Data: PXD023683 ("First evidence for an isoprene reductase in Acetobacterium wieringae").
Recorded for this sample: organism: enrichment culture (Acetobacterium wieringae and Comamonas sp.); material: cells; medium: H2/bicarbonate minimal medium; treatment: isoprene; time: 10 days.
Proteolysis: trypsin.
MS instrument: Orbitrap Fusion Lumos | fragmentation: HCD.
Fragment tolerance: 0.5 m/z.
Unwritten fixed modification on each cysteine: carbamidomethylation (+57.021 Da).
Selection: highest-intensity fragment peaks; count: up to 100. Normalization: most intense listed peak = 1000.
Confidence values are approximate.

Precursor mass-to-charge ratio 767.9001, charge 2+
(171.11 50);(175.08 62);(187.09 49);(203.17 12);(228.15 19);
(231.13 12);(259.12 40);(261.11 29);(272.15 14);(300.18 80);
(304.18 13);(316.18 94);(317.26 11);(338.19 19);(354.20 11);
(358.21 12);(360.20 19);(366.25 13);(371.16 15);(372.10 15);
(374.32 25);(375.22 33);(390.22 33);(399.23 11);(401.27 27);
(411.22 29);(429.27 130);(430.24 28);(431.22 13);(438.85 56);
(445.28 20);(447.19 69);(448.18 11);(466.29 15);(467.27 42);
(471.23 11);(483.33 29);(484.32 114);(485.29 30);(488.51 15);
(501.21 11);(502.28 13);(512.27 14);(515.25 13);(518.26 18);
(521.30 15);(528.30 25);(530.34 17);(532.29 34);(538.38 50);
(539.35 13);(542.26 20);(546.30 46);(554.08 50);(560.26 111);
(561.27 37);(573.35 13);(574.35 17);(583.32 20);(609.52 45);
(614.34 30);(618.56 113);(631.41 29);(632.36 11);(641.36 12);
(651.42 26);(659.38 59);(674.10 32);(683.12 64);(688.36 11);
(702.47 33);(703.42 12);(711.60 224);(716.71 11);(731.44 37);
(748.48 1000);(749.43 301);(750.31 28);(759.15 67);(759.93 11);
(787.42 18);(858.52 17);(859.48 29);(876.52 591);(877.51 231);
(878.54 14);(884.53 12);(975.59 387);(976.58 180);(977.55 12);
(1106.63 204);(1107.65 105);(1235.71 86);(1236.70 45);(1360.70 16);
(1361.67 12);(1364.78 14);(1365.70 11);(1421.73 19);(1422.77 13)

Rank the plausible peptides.
LGEEMVKPIYAER
ID confidence: 99%
Other candidates: none found

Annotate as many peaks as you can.
748.48 y6; 876.52 y7; 975.59 y8; 749.43 y6 13C; 877.51 y7 13C; 711.60 y12^2; 1106.63 y9; 976.58 y8 13C; 429.27 b4; 618.56 y10^2; 560.26 b5; 1107.65 y9 13C; 1235.71 y10; 300.18 b3; 759.15 p-H2O^2; 683.12 y11^2; 175.08 y1; 659.38 b6; 438.85 y7^2; 171.11 b2; 538.38 y4; 554.08 y9^2; 1236.70 y10 13C; 731.44 y6-NH3; 561.27 b5 13C; 532.29 a5; 375.22 y3; 859.48 y7-NH3; 631.41 a6; 411.22 b4-H2O; 430.24 b4 13C; 401.27 a4; 651.42 y5; 542.26 b5-H2O; 539.35 y4 13C